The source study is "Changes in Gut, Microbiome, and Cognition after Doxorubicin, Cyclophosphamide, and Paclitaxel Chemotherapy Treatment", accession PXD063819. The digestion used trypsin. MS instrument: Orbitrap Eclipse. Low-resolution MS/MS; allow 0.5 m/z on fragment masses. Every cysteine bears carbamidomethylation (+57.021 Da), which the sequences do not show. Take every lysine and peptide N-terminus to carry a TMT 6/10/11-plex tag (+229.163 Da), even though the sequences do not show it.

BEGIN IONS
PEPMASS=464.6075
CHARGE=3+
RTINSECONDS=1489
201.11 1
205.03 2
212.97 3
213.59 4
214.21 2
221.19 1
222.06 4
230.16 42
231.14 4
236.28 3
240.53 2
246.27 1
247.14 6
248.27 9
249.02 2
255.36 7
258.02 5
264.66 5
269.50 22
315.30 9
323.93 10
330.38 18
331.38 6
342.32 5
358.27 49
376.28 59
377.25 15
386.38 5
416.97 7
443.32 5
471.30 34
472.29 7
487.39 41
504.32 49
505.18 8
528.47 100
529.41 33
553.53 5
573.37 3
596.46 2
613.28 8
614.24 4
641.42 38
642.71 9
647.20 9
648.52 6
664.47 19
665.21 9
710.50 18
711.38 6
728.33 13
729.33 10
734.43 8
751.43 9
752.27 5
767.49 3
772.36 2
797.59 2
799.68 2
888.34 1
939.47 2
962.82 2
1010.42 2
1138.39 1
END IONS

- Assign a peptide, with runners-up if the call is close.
  QLGLSCQK 99%

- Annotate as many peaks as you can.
  * 528.47 = b3
* 376.28 = y1
* 504.32 = y2
* 358.27 = b1
* 641.42 = b4
* 471.30 = b2
* 529.41 = b3 iso1
* 664.47 = y3
* 330.38 = a1
* 710.50 = b5-H2O
* 377.25 = y1 iso1
* 728.33 = b5
* 751.43 = y4
* 505.18 = y2 iso1
* 472.29 = b2 iso1
* 711.38 = b5-H2O iso1
* 752.27 = y4 iso1
* 443.32 = a2

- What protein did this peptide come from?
  Aminoacylase-1 (Acy1, Q99JW2), residues 44 to 51.

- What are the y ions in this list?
  y1, y2, y3 and y4.